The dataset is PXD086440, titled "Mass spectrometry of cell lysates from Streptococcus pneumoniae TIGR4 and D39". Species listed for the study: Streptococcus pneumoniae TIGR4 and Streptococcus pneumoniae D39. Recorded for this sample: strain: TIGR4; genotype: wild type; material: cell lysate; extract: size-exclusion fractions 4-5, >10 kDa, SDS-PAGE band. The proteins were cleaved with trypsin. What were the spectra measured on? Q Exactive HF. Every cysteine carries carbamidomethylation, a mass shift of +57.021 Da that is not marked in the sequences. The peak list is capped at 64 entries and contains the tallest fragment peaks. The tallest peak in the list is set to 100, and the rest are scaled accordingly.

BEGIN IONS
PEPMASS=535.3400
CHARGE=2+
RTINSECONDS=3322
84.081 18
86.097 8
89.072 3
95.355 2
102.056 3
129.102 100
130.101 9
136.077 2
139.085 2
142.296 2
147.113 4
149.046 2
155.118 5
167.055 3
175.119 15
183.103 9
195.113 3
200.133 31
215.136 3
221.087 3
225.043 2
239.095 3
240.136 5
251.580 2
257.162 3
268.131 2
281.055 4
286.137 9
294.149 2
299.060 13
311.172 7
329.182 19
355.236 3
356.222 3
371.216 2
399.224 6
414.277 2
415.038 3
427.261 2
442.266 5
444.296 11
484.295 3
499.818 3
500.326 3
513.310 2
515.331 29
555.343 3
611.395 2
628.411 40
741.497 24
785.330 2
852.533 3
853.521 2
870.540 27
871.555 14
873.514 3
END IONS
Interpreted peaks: {"84.081": "K-NH3 immonium", "86.097": "L/I immonium", "102.056": "E immonium", "175.119": "y(1)", "257.162": "y(2)-NH3", "311.172": "b(3)-H2O", "329.182": "b(3)", "355.236": "internal IIAG", "427.261": "y(4)-NH3", "442.266": "b(4)", "444.296": "y(4)", "499.818": "y(9)^2+", "515.331": "y(5)", "555.343": "b(5)", "611.395": "y(6)-NH3", "628.411": "y(6)", "741.497": "y(7)", "852.533": "y(8)-H2O", "853.521": "y(8)-NH3", "870.540": "y(8)"}
Proposed peptide: AKEIIAGLVR (very high)
Modifications: none
Formula: C48H88N14O13
Calculated monoisotopic mass: 1068.6655 Da
Error: -0.1 ppm
Intensity explained: 46%
Bonds covered: 7 of 9
Neutral mass: 1068.665 Da
Order not fixed by the main ion series: G7-V9